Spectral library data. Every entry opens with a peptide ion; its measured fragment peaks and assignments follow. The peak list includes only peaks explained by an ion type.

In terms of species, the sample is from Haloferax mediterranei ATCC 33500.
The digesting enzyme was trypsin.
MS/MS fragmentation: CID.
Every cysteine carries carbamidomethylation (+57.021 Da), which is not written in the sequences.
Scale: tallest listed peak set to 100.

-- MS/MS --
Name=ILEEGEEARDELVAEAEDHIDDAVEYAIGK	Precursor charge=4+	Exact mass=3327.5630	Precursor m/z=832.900
#Mass  I  ion
72.080  7  Imm-V
84.081  3  Imm-K-NH3
86.096  100  Imm-L/I
102.055  3  Imm-E
110.071  3  Imm-H
136.075  7  Imm-Y
147.113  2  y1
199.180  64  a2
201.088  2  EA internal
204.134  9  y2
215.137  3  LE-CO internal
227.175  47  b2
243.133  4  LE internal
259.092  2  EE internal
317.218  4  y3
356.219  8  b3
388.254  3  y4
485.256  3  b4
551.316  2  y5
636.287  3  b11++
680.360  2  y6
692.830  5  b12++
742.368  2  b13++
800.365  2  b7
823.392  2  y15++
850.463  2  y8
887.909  3  y16++
923.430  8  y17++
948.775  7  y26+++
949.115  19  y26+++ isotope
972.965  4  y18++
1034.804  3  y28+++
1080.524  2  y10
Reliability: almost certain, 99%

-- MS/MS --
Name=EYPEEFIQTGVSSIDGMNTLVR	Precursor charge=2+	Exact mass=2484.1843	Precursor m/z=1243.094
#Mass  I  ion
175.119  53  y1
274.185  36  y2
356.145  26  PEE internal
602.359  45  y5
744.351  36  PEEFIQ internal
777.310  21  b6-H2O
790.432  20  y7
795.326  16  b6
845.933  21  y16++
890.377  16  b7-H2O
1088.052  24  y20-H2O++
1088.539  24  y10-NH3
1097.046  84  y20++
1192.584  100  y11
1234.599  32  prec-NH3++
1291.685  17  y12
1348.695  40  y13
1349.705  40  y13 isotope
1449.714  25  y14
1577.777  56  y15
Reliability: almost certain, 99%